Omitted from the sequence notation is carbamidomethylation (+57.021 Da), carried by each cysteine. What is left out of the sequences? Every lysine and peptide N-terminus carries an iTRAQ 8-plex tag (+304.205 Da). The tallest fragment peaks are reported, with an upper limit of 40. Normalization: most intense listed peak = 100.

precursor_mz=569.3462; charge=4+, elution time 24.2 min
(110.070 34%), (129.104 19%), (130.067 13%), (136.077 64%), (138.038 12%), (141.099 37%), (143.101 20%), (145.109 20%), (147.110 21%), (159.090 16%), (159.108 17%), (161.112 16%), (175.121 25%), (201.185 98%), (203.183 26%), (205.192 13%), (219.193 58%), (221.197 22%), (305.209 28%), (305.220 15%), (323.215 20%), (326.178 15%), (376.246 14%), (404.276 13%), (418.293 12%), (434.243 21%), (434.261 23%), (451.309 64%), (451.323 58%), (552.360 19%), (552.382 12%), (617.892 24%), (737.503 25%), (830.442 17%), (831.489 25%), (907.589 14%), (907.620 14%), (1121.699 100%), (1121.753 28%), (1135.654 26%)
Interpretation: KLGVDLPIDYTK (0.99)
Molecular formula: C84[13C]21H176N23[15N]3O28; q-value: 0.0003; Observed mass: 2273.356 Da; Order not fixed by the main ion series: L2-G3, V4-D5, P7-I8, D9-Y10
Matched peaks:
(110.070 34%) = none, (129.104 19%) = none, (130.067 13%) = none, (136.077 64%) = imm. Y, (138.038 12%) = none, (141.099 37%) = none, (143.101 20%) = none, (145.109 20%) = none, (147.110 21%) = none, (159.090 16%) = none, (159.108 17%) = none, (161.112 16%) = none, (175.121 25%) = none, (201.185 98%) = none, (203.183 26%) = none, (205.192 13%) = none, (219.193 58%) = none, (221.197 22%) = none, (305.209 28%) = cleaved tag, (305.220 15%) = none, (323.215 20%) = none, (326.178 15%) = none, (376.246 14%) = none, (404.276 13%) = none, (418.293 12%) = none, (434.243 21%) = none, (434.261 23%) = none, (451.309 64%) = none, (451.323 58%) = y1+, (552.360 19%) = y2+, (552.382 12%) = none, (617.892 24%) = b6++, (737.503 25%) = b1+, (830.442 17%) = y4+, (831.489 25%) = none, (907.589 14%) = none, (907.620 14%) = b3+, (1121.699 100%) = b5+, (1121.753 28%) = none, (1135.654 26%) = y7-H2O+

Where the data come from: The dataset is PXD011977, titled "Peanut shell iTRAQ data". Source species: Arachis hypogaea. Enzyme: trypsin. MS used: TripleTOF 5600.